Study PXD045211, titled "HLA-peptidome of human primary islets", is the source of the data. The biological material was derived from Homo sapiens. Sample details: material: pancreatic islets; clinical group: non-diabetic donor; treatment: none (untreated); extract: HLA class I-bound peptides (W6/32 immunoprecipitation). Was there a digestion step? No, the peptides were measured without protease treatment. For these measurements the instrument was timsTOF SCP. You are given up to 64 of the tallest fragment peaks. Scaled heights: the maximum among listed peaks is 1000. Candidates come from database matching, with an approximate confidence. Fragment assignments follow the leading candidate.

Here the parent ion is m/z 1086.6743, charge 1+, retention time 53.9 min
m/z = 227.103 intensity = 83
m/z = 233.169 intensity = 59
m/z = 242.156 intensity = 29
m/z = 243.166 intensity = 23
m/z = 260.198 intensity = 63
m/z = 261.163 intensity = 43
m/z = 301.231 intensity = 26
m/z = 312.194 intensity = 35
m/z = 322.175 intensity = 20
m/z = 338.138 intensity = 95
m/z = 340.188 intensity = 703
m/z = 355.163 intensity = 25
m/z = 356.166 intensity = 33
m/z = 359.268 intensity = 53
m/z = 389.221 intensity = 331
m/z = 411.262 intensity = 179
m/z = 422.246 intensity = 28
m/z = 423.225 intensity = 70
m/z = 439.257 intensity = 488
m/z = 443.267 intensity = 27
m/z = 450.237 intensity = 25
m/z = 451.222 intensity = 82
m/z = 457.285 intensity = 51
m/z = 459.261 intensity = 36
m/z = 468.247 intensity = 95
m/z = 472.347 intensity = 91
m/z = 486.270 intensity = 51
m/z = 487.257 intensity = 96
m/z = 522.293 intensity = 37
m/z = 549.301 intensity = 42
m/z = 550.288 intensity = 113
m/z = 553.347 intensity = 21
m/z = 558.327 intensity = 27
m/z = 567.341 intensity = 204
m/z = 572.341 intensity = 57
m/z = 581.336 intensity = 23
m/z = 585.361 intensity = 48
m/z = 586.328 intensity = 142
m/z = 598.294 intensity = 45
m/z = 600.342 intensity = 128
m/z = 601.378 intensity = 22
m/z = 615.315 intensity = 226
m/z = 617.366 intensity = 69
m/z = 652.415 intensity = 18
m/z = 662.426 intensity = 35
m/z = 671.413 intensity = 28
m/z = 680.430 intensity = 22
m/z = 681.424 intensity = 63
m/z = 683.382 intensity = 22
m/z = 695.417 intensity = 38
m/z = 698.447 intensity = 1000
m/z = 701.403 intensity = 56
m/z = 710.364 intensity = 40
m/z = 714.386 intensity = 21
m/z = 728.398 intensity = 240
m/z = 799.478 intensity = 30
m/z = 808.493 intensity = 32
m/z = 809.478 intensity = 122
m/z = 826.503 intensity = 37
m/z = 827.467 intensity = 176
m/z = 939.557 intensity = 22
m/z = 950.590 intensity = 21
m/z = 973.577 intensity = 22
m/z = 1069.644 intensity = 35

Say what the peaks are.
y2 (260.198), y3 (359.268), y4 (472.347), y6 (698.447), y7 (826.503), b2 (261.163), b3 (389.221), b4 (486.270), b5 (615.315), b6 (728.398), b7 (827.467), y6-H2O (680.430), y6-NH3 (681.424), y7-H2O (808.493), b5-NH3 (598.294), a2 (233.169), a7 (799.478), prec-NH3 (1069.644), int PE (227.103), int PEL-H2O (322.175), int PEL (340.188), int QPE (355.163), int PELV (439.257), int LQPE (468.247)

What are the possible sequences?
FLQPELVKL
Conf.: very high
Other candidates: none in contention

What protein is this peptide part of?
Proteasome activator complex subunit 4 (PSME4, Q14997), residues 787 to 795.

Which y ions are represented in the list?
y2, y3, y4, y6 and y7.